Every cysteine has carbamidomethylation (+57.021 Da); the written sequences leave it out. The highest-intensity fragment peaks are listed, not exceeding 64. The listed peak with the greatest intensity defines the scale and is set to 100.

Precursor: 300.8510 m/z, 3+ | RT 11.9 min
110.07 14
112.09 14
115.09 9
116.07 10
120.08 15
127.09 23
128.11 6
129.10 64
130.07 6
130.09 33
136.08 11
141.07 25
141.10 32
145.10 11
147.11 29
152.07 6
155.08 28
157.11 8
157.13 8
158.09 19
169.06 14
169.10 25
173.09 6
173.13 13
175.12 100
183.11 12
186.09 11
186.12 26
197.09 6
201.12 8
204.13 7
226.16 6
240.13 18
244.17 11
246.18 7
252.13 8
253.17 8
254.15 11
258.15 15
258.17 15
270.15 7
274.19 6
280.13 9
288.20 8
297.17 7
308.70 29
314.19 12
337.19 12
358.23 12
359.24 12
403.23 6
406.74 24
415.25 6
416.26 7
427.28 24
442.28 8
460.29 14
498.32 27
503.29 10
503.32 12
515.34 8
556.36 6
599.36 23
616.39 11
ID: ANVTAIRR
Reliability: 99%
Runners-up: -
Elemental formula: C37H69N15O11
Calculated monoisotopic mass: 899.5301 Da
Precursor error: +1.2 ppm
Backbone bonds with an ion: 5 of 7
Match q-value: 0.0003
Protein: T-complex protein 1 subunit gamma (Cct3, P80318)
Taxon: Mus musculus
Neutral mass: 899.531 Da
Order not fixed by the main ion series: A5-R7
Annotation:
- imm(R-NH3), 112.09
- y1-H2O, 157.11
- a2, 158.09
- b2-NH3, 169.06
- y1, 175.12
- b2, 186.09
- y4²⁺, 258.17
- y5²⁺, 308.70
- y2-NH3, 314.19
- y6²⁺, 358.23
- y7-NH3²⁺, 406.74
- y7²⁺, 415.25
- y3-NH3, 427.28
- int TAIR, 442.28
- y4-NH3, 498.32
- y4, 515.34
- y5-NH3, 599.36
- y5, 616.39

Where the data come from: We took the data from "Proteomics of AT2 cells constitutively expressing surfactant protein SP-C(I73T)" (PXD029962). The origin of the sample is Mus musculus. Protease for the digest: trypsin. Fragment spectra were generated by HCD and measured on Q Exactive HF.